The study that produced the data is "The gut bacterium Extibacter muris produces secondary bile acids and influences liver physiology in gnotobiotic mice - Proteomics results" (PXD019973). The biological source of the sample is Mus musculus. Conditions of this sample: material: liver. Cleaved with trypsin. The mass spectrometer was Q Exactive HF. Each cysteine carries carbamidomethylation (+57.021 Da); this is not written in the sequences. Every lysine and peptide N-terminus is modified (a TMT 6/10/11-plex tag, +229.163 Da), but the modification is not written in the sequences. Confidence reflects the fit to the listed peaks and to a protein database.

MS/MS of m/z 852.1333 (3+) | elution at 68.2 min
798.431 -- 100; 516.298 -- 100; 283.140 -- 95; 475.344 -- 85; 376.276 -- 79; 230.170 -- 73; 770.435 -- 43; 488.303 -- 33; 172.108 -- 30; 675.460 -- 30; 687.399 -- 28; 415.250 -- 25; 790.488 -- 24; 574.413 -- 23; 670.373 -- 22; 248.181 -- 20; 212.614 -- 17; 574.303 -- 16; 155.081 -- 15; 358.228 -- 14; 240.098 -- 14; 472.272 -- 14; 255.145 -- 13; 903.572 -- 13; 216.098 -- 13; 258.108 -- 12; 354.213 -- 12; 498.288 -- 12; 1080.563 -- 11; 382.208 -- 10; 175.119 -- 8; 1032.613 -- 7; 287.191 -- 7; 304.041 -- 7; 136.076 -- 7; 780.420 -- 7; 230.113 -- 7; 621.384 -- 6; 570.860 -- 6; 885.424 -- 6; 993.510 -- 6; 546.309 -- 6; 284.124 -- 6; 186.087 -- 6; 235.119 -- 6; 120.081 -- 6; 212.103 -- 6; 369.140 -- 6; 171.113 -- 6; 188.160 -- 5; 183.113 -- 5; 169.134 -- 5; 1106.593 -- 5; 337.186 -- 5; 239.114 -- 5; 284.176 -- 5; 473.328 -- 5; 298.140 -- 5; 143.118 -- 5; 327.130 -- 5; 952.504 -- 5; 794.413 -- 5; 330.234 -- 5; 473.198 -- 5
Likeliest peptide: GAGTPGQPGQVSQQELDTVVK
P(correct): 0.99
Modified residues: only the fixed ones
Molecular formula: C104[13C]8H186N28[15N]2O37
Calculated monoisotopic mass: 2553.3804 Da
Explained intensity: 75%
Backbone bonds with an ion: 15 of 20
From protein: Protein ERGIC-53 (Lman1, Q9D0F3)
Position in protein: 382-402
Residues the ladder does not order: P5-G6, P8-G9, V11-Q14
Fragment assignments:
* 155.081 = int. PG
* 186.087 = int. GQ
* 212.103 = int. AGT-18
* 216.098 = int. SQ
* 230.113 = int. AGT
* 230.170 = cleaved tag
* 240.098 = int. QE-18
* 258.108 = int. QE
* 283.140 = int. PGQ
* 287.191 = b1
* 330.234 = a2
* 358.228 = b2
* 376.276 = y1
* 382.208 = int. PGQV
* 415.250 = b3
* 473.198 = int. SQQE
* 475.344 = y2
* 488.303 = a4
* 498.288 = b4-18
* 516.298 = b4
* 574.413 = y3
* 670.373 = b6
* 675.460 = y4
* 770.435 = a7
* 780.420 = b7-18
* 790.488 = y5
* 798.431 = b7
* 903.572 = y6
* 952.504 = b9
* 1032.613 = y7
* 1080.563 = b10